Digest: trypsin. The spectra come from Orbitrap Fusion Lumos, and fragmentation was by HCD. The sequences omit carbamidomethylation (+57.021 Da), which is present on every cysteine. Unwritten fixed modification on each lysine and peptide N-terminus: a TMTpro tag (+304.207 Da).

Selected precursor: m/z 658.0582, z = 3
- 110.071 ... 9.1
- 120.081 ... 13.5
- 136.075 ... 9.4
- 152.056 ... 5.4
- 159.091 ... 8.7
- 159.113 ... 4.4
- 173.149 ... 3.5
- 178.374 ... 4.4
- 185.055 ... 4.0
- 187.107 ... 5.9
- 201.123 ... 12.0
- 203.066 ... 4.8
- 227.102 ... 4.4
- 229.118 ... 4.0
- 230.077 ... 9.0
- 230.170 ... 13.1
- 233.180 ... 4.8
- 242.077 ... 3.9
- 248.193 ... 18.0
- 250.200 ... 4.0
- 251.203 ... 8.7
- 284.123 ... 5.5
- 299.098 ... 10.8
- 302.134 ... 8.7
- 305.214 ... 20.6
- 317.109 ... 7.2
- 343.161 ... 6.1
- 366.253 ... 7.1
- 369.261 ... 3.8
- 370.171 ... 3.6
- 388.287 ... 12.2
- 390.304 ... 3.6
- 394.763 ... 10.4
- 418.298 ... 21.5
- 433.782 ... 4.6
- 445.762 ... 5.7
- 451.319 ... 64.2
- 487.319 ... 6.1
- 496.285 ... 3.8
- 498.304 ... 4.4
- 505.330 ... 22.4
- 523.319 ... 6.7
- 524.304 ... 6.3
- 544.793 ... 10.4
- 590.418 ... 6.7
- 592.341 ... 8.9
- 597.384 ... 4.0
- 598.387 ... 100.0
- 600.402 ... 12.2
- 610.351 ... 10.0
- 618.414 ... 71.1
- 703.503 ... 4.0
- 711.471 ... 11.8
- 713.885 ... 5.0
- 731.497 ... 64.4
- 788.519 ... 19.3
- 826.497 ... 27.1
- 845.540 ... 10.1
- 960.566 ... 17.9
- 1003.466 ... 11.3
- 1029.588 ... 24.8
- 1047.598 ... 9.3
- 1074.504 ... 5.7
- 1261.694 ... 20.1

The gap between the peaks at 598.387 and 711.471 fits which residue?
Here the gap is 113.084, a match for leucine or isoleucine (L/I) with its residue mass of 113.084.

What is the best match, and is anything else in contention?
LSLLGGDSVDIFK
Chance of being right: 99%
Not ruled out: none found

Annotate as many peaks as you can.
[(598.39, "y2"), (618.41, "b3"), (731.50, "b4"), (451.32, "y1"), (826.50, "y4"), (1029.59, "b8-H2O"), (505.33, "b2"), (418.30, "b1"), (305.21, "intact tag"), (1261.69, "b10"), (788.52, "b5"), (960.57, "b7"), (120.08, "imm(F)"), (600.40, "b3-H2O"), (201.12, "internal SL"), (711.47, "y3"), (845.54, "b6"), (1047.60, "b8"), (230.08, "internal GGD"), (302.13, "internal DSV"), (317.11, "internal GGDS"), (590.42, "a3"), (343.16, "internal LGGD"), (487.32, "b2-H2O"), (187.11, "internal SV"), (284.12, "internal DSV-H2O"), (203.07, "internal DS"), (159.11, "internal SV-CO"), (703.50, "a4"), (229.12, "internal DI"), (185.06, "internal DS-H2O"), (390.30, "a1")]

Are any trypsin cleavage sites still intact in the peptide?
None.